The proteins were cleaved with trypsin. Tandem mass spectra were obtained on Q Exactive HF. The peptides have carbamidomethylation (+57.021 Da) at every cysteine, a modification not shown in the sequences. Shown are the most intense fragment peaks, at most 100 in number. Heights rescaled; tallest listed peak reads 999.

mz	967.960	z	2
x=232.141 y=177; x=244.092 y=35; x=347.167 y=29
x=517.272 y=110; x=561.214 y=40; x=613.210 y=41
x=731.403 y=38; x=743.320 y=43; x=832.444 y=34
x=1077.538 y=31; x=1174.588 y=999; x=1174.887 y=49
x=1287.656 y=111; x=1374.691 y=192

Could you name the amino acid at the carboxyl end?
Arginine (R).

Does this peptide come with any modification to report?
No, there is none to report.

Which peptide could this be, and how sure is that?
TTDNESLPNMTTIGLDGR [0.99]

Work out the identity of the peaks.
232.141: y2 | 347.167: y3 | 517.272: y5 | 731.403: y7 | 832.444: y8 | 1077.538: y10 | 1174.588: y11 | 1287.656: y12 | 1374.691: y13 | 561.214: b5 | 743.320: b7-H2O | 244.092: internal NE